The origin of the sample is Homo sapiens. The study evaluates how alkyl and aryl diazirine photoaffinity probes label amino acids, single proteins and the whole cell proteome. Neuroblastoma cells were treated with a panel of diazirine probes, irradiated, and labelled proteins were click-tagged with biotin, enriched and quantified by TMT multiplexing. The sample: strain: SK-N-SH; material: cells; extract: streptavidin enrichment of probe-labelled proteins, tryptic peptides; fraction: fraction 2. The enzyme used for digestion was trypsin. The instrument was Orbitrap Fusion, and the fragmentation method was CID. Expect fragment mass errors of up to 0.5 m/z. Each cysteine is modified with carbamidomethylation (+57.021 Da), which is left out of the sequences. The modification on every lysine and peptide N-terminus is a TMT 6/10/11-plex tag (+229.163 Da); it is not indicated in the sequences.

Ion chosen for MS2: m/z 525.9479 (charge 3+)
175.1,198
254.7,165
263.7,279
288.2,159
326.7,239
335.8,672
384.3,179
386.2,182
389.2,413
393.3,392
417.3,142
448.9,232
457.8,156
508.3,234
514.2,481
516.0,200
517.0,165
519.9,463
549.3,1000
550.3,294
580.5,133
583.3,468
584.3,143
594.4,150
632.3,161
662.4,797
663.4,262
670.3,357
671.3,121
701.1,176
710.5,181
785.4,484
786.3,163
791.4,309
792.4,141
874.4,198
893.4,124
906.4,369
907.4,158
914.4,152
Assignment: GVYLEDSGHTLR, 99%
Modifications: only the fixed ones | Molecular formula: C66[13C]4H111N18[15N]O22 | Theoretical neutral mass: 1574.8256 Da | Matched intensity: 85% | Protein match: Peroxiredoxin-4 (PRDX4, Q13162) | Organism: Homo sapiens | Peptide ends: one end was not made by the enzyme
What each peak is: 175.1 -> y(1); 263.7 -> y(4)^2; 288.2 -> y(2); 326.7 -> y(6)-H2O^2; 335.8 -> y(6)^2; 384.3 -> y(7)-H2O^2; 386.2 -> b(2); 389.2 -> y(3); 393.3 -> y(7)^2; 448.9 -> y(8)-H2O^2; 457.8 -> y(8)^2; 508.3 -> y(4)-H2O; 514.2 -> y(9)^2; 519.9 -> precursor-H2O^3; 549.3 -> b(3); 550.3 -> b(3) iso1; 583.3 -> y(5); 584.3 -> y(5) iso1; 594.4 -> b(9)^2; 662.4 -> b(4); 663.4 -> b(4) iso1; 670.3 -> y(6); 671.3 -> y(6) iso1; 785.4 -> y(7); 786.3 -> y(7) iso1; 791.4 -> b(5); 792.4 -> b(5) iso1; 906.4 -> b(6); 907.4 -> b(6) iso1; 914.4 -> y(8)